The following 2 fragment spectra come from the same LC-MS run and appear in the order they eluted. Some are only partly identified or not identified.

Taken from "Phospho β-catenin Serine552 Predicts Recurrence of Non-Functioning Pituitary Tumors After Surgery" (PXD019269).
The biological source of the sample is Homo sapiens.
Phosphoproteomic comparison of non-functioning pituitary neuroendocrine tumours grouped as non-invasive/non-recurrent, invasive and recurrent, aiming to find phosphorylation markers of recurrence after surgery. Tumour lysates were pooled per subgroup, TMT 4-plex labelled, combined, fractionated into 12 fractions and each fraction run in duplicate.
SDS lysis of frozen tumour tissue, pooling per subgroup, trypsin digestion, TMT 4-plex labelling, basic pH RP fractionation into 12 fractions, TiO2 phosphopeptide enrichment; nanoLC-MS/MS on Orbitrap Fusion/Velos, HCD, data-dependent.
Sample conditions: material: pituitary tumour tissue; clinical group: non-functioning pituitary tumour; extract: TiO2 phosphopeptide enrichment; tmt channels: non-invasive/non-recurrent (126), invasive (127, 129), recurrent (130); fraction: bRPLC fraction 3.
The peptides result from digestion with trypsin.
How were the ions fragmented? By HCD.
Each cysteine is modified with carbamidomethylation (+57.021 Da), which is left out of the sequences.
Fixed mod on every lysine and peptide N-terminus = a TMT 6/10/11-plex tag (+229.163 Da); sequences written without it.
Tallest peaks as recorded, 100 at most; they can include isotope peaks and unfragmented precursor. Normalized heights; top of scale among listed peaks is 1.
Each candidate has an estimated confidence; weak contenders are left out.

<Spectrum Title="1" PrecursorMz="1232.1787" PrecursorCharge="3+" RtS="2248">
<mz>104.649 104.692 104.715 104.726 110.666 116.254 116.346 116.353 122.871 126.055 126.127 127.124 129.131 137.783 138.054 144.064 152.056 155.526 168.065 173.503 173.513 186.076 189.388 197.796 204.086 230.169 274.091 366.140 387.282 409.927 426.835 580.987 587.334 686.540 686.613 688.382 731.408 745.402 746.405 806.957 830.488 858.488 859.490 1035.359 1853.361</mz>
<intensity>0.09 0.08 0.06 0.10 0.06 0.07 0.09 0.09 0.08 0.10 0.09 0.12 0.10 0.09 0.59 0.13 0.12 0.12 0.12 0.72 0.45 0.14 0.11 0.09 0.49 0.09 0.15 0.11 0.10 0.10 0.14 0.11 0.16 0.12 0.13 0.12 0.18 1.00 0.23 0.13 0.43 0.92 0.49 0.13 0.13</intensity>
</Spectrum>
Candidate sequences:
1. GASAATGIPLESDEDSNDNDNDIENENCM(ox)HTN [0.55]
Fragment ions:
- b7, 745.402
- b8, 858.488
- b8 iso1, 859.490
- a8, 830.488
- b7 iso1, 746.405
- b5, 587.334
- y8, 1035.359
- b6, 688.382
- reporter ion, 127.124
- reporter ion, 129.131
- cleaved tag, 230.169
- reporter ion, 126.127

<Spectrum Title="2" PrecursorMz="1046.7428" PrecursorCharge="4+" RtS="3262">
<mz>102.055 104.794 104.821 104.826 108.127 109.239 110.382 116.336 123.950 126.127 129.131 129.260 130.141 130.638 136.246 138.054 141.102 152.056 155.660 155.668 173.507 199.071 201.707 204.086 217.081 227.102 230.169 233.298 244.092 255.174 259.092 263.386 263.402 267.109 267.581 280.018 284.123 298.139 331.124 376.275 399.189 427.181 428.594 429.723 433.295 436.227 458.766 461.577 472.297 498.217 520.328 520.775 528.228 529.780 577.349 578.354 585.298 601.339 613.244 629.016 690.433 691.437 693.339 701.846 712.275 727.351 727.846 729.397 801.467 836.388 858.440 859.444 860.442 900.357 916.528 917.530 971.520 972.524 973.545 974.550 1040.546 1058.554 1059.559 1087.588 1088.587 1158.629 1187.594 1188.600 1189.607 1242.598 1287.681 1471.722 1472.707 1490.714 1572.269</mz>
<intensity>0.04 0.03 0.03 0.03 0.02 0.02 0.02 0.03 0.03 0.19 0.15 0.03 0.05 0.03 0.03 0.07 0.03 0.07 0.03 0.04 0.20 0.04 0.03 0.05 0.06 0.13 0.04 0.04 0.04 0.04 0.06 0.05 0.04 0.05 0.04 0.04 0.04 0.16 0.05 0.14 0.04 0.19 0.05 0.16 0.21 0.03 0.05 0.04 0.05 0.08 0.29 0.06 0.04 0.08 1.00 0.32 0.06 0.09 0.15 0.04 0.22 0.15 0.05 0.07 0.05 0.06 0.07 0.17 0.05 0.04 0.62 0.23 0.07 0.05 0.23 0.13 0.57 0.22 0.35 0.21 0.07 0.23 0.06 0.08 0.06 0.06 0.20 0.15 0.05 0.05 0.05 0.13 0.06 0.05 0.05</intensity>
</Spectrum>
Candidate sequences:
1. IEEQELSENTS(ph)LPAEEANGSLSEEEANGPELGSGK with an M+1 precursor [0.35]
2. IEEQELSENTSLPAEEANGS(ph)LSEEEANGPELGSGK with an M+1 precursor [0.30]
3. IEEQELSENTSLPAEEANGSLS(ph)EEEANGPELGSGK with an M+1 precursor [0.25]
4. IEEQELSENT(ph)SLPAEEANGSLSEEEANGPELGSGK with an M+1 precursor [0.05]
These differ only in where the modification sits.
Fragment ions (first sequence):
- y4, 577.349
- b5, 858.440
- b6, 971.520
- y8, 973.545
- y4 iso1, 578.354
- y3, 520.328
- b7, 1058.554
- b5 iso1, 859.444
- y7, 916.528
- b6 iso1, 972.524
- y5, 690.433
- y8 iso1, 974.550
- y2, 433.295
- b8, 1187.594
- int(PAEE), 427.181
- reporter ion, 126.127
- b4, 729.397
- int(PAE), 298.139
- reporter ion, 129.131
- b8 iso1, 1188.600
- y5 iso1, 691.437
- y1, 376.275
- b11-H3PO4, 1471.722
- y7 iso1, 917.530
- int(PE), 227.102
- b3, 601.339
- int(PAEEA), 498.217
- y9, 1087.588
- b7-H2O, 1040.546
- b5 iso2, 860.442
- y9 iso1, 1088.587
- y10, 1158.629
- int(SE), 217.081
- int(EE), 259.092
- b7 iso1, 1059.559
- b2, 472.297
- b8 iso2, 1189.607
- y11, 1287.681
- y7 2+, 458.766
- int(SEN), 331.124
- y6-H2O, 801.467
- reporter ion, 130.141
- cleaved tag, 230.169
- int(SE-H2O), 199.071
- E immonium, 102.055
- int(GPE), 284.123
- int(EN), 244.092